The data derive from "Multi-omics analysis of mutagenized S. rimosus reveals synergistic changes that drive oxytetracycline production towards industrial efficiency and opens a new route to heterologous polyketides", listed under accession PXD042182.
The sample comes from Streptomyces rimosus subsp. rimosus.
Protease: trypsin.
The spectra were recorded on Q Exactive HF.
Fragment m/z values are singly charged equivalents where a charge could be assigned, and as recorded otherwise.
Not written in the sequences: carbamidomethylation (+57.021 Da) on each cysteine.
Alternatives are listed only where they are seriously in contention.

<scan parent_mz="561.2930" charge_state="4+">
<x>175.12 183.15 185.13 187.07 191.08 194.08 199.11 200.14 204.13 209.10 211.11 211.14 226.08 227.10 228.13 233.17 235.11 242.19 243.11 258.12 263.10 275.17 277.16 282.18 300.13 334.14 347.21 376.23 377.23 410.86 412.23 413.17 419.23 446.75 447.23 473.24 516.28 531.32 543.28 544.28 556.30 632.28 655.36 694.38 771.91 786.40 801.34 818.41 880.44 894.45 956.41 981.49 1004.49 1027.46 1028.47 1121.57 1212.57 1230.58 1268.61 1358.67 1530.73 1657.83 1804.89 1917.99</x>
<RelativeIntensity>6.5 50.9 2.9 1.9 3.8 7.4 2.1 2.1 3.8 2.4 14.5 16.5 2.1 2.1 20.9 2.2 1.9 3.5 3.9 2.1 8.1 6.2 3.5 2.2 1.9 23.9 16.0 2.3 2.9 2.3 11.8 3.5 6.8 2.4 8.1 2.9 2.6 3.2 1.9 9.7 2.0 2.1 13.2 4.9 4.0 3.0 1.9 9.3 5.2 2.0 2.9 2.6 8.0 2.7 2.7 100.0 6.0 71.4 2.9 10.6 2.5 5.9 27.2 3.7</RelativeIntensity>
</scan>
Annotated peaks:
  204.13 y2+
  275.17 y3+
  412.23 y4+
  655.36 y7+
  818.41 y8+
  1004.49 y10+
  1230.58 y12+
  410.86 y12+++
  1358.67 y13+
  771.91 y15++
  1657.83 y16+
  1804.89 y17+
  1917.99 y18+
  228.13 b2+
  1212.57 y12-H2O+
  894.45 y17-NH3++
  211.11 b2-NH3+
  200.14 a2+
  334.14 FDA internal
  413.17 PEGE internal
  447.23 IFDA internal
  473.24 PIFD internal
  544.28 PIFDA internal
ID: VQPIFDALKPEGEYGSVHAGK, probability 99%
Modifications: none | Calculated mass: 2241.1430 Da | Protein's organism: Streptomyces rimosus | Neutral mass: 2241.143 Da